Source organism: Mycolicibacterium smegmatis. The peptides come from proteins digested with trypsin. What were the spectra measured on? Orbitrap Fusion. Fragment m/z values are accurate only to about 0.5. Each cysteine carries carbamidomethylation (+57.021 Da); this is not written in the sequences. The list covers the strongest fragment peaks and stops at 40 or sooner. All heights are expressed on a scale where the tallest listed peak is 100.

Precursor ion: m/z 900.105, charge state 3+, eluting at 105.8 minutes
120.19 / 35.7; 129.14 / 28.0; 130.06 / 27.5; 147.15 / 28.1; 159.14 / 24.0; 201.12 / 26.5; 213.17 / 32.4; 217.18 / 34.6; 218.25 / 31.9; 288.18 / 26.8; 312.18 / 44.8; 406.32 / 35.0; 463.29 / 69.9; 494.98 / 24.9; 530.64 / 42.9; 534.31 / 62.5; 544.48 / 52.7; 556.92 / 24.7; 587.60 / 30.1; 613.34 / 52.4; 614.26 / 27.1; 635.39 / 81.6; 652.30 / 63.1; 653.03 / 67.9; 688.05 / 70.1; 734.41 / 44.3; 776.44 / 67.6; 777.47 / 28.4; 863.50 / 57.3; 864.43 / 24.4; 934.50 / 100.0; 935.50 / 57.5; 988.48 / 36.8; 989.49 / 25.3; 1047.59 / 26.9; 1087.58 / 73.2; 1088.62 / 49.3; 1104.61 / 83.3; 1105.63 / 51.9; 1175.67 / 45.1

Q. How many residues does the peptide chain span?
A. 27 residues.

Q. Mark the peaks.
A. 934.50 is y_10, 1104.61 is y_12, 635.39 is y_7, 1087.58 is b_10, 688.05 is b_13-H2O++, 463.29 is y_5, 776.44 is b_7, 534.31 is y_6, 935.50 is y_10 iso1, 863.50 is y_9, 544.48 is b_10++, 613.34 is b_6, 1105.63 is y_12 iso1, 1088.62 is b_10 iso1, 1175.67 is y_13 or b_24++, 734.41 is y_8, 988.48 is b_9, 120.19 is imm(F), 406.32 is y_4, 218.25 is y_2, 777.47 is b_7 iso1, 147.15 is y_1, 129.14 is y_1-H2O, 614.26 is b_6 iso1, 1047.59 is y_11, 201.12 is y_2-NH3, 989.49 is b_9 iso1, 494.98 is b_9++, 864.43 is y_9 iso1

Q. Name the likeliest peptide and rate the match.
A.
- FGATHVYPDVFSAMAGIAEVTAGGMAK	99%

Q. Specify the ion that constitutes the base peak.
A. At m/z 934.50: y_10, corresponding to the last 10 residues (AEVTAGGMAK), charge 1+.

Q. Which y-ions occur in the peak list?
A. y1, y2, y4, y5, y6, y7, y8, y9, y10, y11 and y12.

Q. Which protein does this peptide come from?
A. alcohol dehydrogenase (MSMEG_5866, A0R4K5), residues 230 to 256.